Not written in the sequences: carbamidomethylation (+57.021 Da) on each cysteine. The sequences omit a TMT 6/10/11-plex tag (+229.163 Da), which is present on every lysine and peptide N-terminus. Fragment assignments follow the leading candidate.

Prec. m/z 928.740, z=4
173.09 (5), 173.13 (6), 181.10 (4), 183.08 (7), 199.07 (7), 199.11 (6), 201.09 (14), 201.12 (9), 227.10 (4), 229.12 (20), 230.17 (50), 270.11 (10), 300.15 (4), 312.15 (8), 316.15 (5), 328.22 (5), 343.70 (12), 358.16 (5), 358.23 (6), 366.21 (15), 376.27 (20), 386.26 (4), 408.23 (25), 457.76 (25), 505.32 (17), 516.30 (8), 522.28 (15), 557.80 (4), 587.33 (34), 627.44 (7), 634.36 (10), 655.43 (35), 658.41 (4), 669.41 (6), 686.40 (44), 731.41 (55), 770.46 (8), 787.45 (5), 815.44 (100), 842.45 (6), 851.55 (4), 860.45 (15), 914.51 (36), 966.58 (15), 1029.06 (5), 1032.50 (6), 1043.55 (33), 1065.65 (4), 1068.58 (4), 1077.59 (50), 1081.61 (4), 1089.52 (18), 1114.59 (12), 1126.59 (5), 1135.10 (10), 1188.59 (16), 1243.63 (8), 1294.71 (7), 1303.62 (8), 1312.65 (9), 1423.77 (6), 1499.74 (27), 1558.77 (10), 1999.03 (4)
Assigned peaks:
376.27: y1
505.32: y2
634.36: y3
731.41: y4
366.21: y4++
860.45: y5
1032.50: y7
1089.52: y8
1188.59: y9
1303.62: y10
1499.74: y12
1029.06: y15++
1077.59: y16++
1135.10: y17++
358.23: b1
516.30: b3
587.33: b4
686.40: b5
815.44: b6
914.51: b7
1043.55: b8
1114.59: b9
1243.63: b10
1558.77: b13
842.45: y5-H2O
1068.58: y16-H2O++
1126.59: y17-NH3++
1312.65: b11-H2O
658.41: a5
787.45: a6
173.09: int. TA
173.13: int. SL-CO
181.10: int. PT-H2O
183.08: int. EA-H2O
199.11: int. PT
201.09: int. EA
201.12: int. SL
227.10: int. EP
229.12: int. VE
300.15: int. AVE
312.15: int. PVD
316.15: int. SLD
358.16: int. EVE
655.43: int. PTVK
669.41: int. KPVD
851.55: int. PTVKPV
230.17: whole tag
Suggested sequence: QGTAVEVEAESLDPTVKPVDVGGDEPEEK, 0.99
Chemical formula: C152[13C]12H266N35[15N]3O58
Theoretical neutral mass: 3710.9347 Da
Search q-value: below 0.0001
From protein: Nuclear autoantigenic sperm protein (NASP, P49321)
Observed mass: 3710.931 Da

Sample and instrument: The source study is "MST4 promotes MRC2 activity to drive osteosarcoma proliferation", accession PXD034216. Sampled organism(s): Homo sapiens. Recorded for this sample: strain: SaOS-2; material: osteosarcoma cells; tmt mix: MST4 overexpression and empty vector control, three replicates each. The protease used was trypsin. The spectra come from Orbitrap Fusion, and fragmentation was by HCD.